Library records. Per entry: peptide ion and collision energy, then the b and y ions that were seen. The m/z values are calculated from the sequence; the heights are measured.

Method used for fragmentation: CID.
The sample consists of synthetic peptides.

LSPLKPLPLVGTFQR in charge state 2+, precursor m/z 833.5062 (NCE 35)
298.176	2	b3
303.178	1	y2
375.250	1	b7²⁺
411.260	4	b4
450.246	1	y3
459.264	1	y8²⁺
480.318	1	b9²⁺
539.355	3	b5
551.294	1	y4
558.363	1	b11²⁺
564.332	1	y10²⁺
608.315	3	y5
628.380	10	y11²⁺
636.408	1	b6
682.421	1	b13²⁺
684.922	2	y12²⁺
707.383	2	y6
733.448	24	y13²⁺
746.450	1	b14²⁺
749.492	3	b7
776.964	6	y14²⁺
820.468	2	y7
846.545	1	b8
917.520	11	y8
959.629	1	b9
1030.604	3	y9
1058.697	2	b10
1115.719	1	b11
1127.657	100	y10
1216.766	1	b12
1255.752	4	y11
1363.835	1	b13
1368.836	1	y12
1465.889	1	y13
1491.893	1	b14
1552.921	1	y14

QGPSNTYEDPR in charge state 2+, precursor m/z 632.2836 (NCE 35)
186.087	1	b2
272.172	100	y2
283.140	1	b3
340.156	1	y5²⁺
370.172	1	b4
387.199	6	y3
390.680	1	y6²⁺
447.701	1	y7²⁺
484.215	1	b5
491.217	1	y8²⁺
516.241	6	y4
539.744	7	y9²⁺
568.254	12	y10²⁺
585.263	1	b6
679.305	12	y5
748.326	1	b7
780.352	11	y6
877.369	2	b8
894.395	3	y7
981.427	1	y8
992.396	94	b9
1078.480	2	y9
1089.448	1	b10
1135.501	1	y10

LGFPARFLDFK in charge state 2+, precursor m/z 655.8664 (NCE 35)
294.181	42	y2
318.181	1	b3
335.184	1	y5²⁺
395.224	1	b7²⁺
409.208	2	y3
413.235	1	y6²⁺
415.234	1	b4
486.271	1	b5
497.279	7	y8²⁺
509.279	1	b9²⁺
522.292	1	y4
570.814	7	y9²⁺
582.814	1	b10²⁺
599.324	4	y10²⁺
642.372	2	b6
669.361	1	y5
789.441	1	b7
825.462	1	y6
896.499	3	y7
902.525	5	b8
993.552	10	y8
1017.552	100	b9
1140.620	1	y9
1164.620	10	b10
1197.641	1	y10

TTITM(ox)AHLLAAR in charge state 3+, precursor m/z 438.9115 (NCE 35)
159.100	1	y3²⁺
175.119	5	y1
203.103	10	b2
246.156	1	y2
272.184	1	y5²⁺
316.187	1	b3
317.193	1	y3
340.714	1	y6²⁺
376.232	2	y7²⁺
386.687	1	b7²⁺
417.234	2	b4
430.277	2	y4
449.750	2	y8²⁺
500.274	26	y9²⁺
543.361	4	y5
556.816	100	y10²⁺
564.270	1	b5
570.808	1	b11²⁺
607.340	6	y11²⁺
635.307	1	b6
680.420	1	y6
751.457	1	y7
885.450	1	b8
898.493	1	y8
1140.608	1	b11

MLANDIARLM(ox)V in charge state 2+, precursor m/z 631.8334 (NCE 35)
245.132	8	b2
265.122	13	y2
303.176	1	y5²⁺
316.169	14	b3
378.206	15	y3
417.231	13	y7²⁺
430.212	5	b4
443.234	5	b8²⁺
474.253	3	y8²⁺
509.771	11	y9²⁺
534.307	31	y4
545.239	14	b5
566.313	7	y10²⁺
573.294	100	b10²⁺
605.344	45	y5
658.323	11	b6
718.428	18	y6
729.360	4	b7
833.455	8	y7
885.461	23	b8
947.498	13	y8
998.545	32	b9
1018.535	25	y9
1131.619	2	y10
1145.581	2	b10

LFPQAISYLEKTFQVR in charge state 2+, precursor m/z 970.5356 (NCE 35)
274.187	1	y2
358.213	1	b3
402.246	1	y3
486.271	1	b4
510.795	1	y8²⁺
549.314	3	y4
557.308	2	b5
592.327	1	y9²⁺
635.843	1	y10²⁺
645.858	1	b11²⁺
650.362	7	y5
670.392	2	b6
692.385	1	y11²⁺
696.382	1	b12²⁺
757.424	1	b7
778.457	6	y6
791.933	1	y13²⁺
840.459	100	y14²⁺
883.480	1	b15²⁺
907.500	7	y7
913.994	7	y15²⁺
920.488	3	b8
1020.584	5	y8
1033.572	1	b9
1162.614	2	b10
1183.647	5	y9
1270.679	16	y10
1290.709	1	b11
1383.763	6	y11
1391.757	1	b12
1454.800	3	y12
1538.825	1	b13
1582.859	1	y13
1666.884	1	b14
1679.911	2	y14
1765.952	1	b15

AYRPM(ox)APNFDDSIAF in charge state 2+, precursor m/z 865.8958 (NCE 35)
237.123	1	y2
350.207	1	y3
391.209	6	b3
402.197	1	b7²⁺
437.239	1	y4
459.219	1	b8²⁺
488.262	1	b4
532.753	1	b9²⁺
552.266	1	y5
590.266	1	b10²⁺
635.297	2	b5
647.780	3	b11²⁺
667.293	3	y6
691.296	14	b12²⁺
706.334	10	b6
747.838	76	b13²⁺
783.356	100	b14²⁺
803.387	1	b7
814.362	1	y7
830.377	1	y14²⁺
917.430	2	b8
928.405	1	y8
1025.457	5	y9
1064.498	5	b9
1096.495	2	y10
1179.525	4	b10
1243.530	1	y11
1294.552	3	b11
1340.583	7	y12
1381.584	3	b12
1494.668	5	b13
1496.684	1	y13
1565.705	1	b14